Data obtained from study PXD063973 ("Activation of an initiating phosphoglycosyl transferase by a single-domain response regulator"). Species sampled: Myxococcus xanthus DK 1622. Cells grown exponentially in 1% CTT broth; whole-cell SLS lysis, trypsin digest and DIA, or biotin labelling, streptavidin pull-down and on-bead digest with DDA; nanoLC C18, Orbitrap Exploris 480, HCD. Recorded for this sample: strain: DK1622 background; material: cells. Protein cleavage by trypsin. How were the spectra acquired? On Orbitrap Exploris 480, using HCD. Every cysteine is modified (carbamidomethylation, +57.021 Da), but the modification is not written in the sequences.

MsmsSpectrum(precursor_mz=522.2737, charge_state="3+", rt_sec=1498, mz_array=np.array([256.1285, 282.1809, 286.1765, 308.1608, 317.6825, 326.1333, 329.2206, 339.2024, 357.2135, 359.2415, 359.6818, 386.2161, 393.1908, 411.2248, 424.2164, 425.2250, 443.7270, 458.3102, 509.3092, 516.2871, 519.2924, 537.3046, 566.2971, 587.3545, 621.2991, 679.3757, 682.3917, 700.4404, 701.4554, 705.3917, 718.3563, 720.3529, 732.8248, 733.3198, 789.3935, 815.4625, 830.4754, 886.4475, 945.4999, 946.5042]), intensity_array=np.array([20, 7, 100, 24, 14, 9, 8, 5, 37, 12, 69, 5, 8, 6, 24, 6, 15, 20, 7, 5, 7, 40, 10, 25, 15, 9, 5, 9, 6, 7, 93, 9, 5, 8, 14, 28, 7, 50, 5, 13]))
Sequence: AAPASPALPAPVESMR
Reliability: fairly high, 90%
Modified residues: none
Calculated mass: 1563.8079 Da
Bond coverage: 6 of 15
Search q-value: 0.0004
From protein: Uncharacterized protein (MXAN_5162, Q1D208)
Taxon: Myxococcus xanthus
Order not shown by the fragments: A1-A7, V12-E13, S14-R16
Fragment ions: 256.1285 int. PAS, 282.1809 int. PAL, 359.6818 y6^2, 393.1908 y3, 424.2164 int. PASPA, 443.7270 y8^2, 537.3046 int. PASPAL, 566.2971 b7, 621.2991 y5, 679.3757 b8, 718.3563 y6, 789.3935 y7, 886.4475 y8